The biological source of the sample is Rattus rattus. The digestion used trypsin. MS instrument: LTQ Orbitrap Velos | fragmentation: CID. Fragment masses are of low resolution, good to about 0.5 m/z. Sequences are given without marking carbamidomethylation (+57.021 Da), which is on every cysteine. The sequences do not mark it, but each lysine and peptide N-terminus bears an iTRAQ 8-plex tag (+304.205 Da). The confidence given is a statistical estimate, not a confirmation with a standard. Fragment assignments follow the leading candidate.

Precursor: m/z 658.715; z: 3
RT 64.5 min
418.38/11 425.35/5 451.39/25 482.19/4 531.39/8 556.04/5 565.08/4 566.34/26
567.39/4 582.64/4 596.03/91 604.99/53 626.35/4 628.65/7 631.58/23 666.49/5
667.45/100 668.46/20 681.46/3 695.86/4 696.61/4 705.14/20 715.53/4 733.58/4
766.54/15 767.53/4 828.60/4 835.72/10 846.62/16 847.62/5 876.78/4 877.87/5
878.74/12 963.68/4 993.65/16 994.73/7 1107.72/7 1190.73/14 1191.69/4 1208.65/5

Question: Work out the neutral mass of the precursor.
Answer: 1973.123 Da, calculated as (m/z − 1.00728) × 3.

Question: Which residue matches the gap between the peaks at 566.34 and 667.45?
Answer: Subtraction gives 101.11, which matches the residue mass of threonine (T) (101.05).

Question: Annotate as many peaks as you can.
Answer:
451.39	y(1) +K
566.34	y(2) +D
667.45	y(3) +T
766.54	y(4) +V
565.08	y(7)++ +FNT
418.38	b(1) +I
531.39	b(2) +I
733.58	b(4) +DS
846.62	b(5) +L
993.65	b(6) +F
1107.72	b(7) +N
1208.65	b(8) +T
604.99	b(8)++
705.14	b(10)++ +VT
963.68	y(6)-H2O
556.04	y(7)-H2O++
715.53	b(4)-H2O
828.60	b(5)-H2O
1190.73	b(8)-H2O
596.03	b(8)-H2O++
567.39	y(2) isotope
668.46	y(3) isotope
767.53	y(4) isotope
847.62	b(5) isotope
994.73	b(6) isotope

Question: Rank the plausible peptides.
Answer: IIDSLFNTVTDK
Probability correct: 0.99

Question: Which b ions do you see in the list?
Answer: b1, b2, b4, b5, b6, b7, b8 and b10.

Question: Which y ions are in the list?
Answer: y1, y2, y3, y4 and y7.

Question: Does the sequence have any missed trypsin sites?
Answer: The peptide contains none.

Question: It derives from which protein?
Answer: UDP-glucose 6-dehydrogenase (Ugdh, O70199, Rattus norvegicus), residues 318 to 329.